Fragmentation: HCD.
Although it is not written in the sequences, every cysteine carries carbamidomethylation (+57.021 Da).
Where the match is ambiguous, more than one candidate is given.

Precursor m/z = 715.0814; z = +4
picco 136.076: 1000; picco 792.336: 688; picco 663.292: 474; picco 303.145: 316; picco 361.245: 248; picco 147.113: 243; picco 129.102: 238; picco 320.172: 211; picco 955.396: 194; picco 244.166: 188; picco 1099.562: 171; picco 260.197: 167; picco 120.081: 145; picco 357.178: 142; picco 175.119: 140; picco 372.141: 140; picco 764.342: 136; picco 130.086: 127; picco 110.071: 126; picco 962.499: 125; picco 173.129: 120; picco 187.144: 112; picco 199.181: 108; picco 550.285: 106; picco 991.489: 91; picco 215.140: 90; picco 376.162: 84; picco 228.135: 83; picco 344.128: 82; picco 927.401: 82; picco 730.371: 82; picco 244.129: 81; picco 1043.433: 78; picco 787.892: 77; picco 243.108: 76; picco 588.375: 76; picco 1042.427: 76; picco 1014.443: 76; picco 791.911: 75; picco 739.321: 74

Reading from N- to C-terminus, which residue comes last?
It is lysine (K).

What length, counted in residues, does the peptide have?
Number of residues: 23.

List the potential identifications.
YRPMDEYSNQNNFVHDCVNITIK
Est. probability: 0.99

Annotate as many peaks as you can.
147.113 [y1 +K]; 260.197 [y2 +I]; 361.245 [y3 +T]; 588.375 [y5 +NI]; 962.499 [y8 +DCV]; 1099.562 [y9 +H]; 550.285 [y9++]; 730.371 [y12++ +NFV]; 320.172 [b2 +YR]; 663.292 [b5 +PMD]; 792.336 [b6 +E]; 955.396 [b7 +Y]; 1042.427 [b8 +S]; 129.102 [y1-H2O]; 130.086 [y1-NH3]; 303.145 [b2-NH3]; 764.342 [a6]; 927.401 [a7]; 1014.443 [a8]; 187.144 [internal IT-CO]; 215.140 [internal IT]; 228.135 [internal NI]; 243.108 [internal NQ]; 344.128 [internal PMD]; 376.162 [internal NNF]; 110.071 [immonium H]; 120.081 [immonium F]; 136.076 [immonium Y]; 1043.433 [b8 M+1]